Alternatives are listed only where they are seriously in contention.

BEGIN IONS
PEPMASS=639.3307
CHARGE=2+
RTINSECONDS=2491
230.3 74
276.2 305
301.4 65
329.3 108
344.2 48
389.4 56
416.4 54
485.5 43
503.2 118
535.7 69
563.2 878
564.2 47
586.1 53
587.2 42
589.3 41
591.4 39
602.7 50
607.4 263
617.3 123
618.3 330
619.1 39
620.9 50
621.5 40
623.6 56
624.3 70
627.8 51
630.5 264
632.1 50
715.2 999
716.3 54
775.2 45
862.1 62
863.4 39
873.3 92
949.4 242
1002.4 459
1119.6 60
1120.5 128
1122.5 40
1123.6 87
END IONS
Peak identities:
ion	m/z
y_2 +TR	276.2
y_5 +GTE	563.2
y_7 +PD	775.2
y_9 +SS	949.4
b_1 +[TMT6plex]-V	329.3
b_2 +S	416.4
b_3 +S	503.2
b_5 +PD	715.2
b_7 +GT	873.3
b_8 +E	1002.4
a_1	301.4
parent-H2O(2+)	630.5
y_5 iso1	564.2
b_5 iso1	716.3
Sequences that fit:
  [TMT6plex]-VSSPDGTETR (confidence 99%)
Elemental formula: C49[13C]4H89N14[15N]O21
Calculated monoisotopic mass: 1276.6462 Da
Explained intensity: 65%
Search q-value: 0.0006
Protein: Right handed beta helix domain-containing protein (PAPYR_5098, A0ABQ8UM34)
Residues the ladder does not order: P4-D5, G6-T7, T9-R10

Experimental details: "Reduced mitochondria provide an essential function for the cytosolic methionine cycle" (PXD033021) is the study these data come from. Taxon: Paratrimastix pyriformis. Sample details: material: cells; tmt channels: differential centrifugation subcellular fractions (LOPIT). Proteolysis was carried out with trypsin. Fragmentation by CID; spectra measured on Orbitrap Fusion. Fragment masses are of low resolution, good to about 0.5 m/z.